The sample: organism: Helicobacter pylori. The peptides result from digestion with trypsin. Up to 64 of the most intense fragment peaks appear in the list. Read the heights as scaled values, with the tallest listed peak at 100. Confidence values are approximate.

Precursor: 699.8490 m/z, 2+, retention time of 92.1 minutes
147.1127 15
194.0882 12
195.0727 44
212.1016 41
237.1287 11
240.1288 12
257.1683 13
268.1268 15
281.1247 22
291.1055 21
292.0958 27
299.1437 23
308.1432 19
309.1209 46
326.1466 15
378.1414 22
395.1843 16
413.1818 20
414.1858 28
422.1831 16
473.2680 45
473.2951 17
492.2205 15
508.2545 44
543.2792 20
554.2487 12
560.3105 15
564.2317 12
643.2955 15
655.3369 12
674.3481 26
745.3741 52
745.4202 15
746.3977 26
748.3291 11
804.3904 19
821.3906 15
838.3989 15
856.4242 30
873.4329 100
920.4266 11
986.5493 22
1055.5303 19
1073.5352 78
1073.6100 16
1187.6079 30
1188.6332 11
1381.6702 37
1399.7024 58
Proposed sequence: NPNSIQANSPTQK
Certainty: 99%
Modifications: none; Chemical formula: C57H95N19O22; Precursor error: -4.6 ppm; Explained intensity: 47%; Backbone bonds with an ion: 9 of 12; Protein match: DNA ligase (ligA, A0A7K1P1I3); Protein positions: 49-61; Protein's organism: Helicobacter pylori; Order not shown by the fragments: N1-P2, P10-Q12
Assigned peaks:
| m/z | ion |
|---|---|
| 873.4329 | y(8) |
| 745.3741 | y(7) |
| 309.1209 | b(3)-NH3 |
| 473.2680 | y(4) |
| 195.0727 | b(2)-NH3 |
| 508.2545 | b(5)-H2O |
| 212.1016 | b(2) |
| 856.4242 | y(8)-NH3 |
| 1187.6079 | y(11) |
| 674.3481 | y(6) |
| 543.2792 | y(5)-NH3 |
| 413.1818 | b(4) |
| 1055.5303 | y(10)-H2O |
| 147.1127 | y(1) |
| 326.1466 | b(3) |
| 560.3105 | y(5) |
| 821.3906 | b(8)-H2O |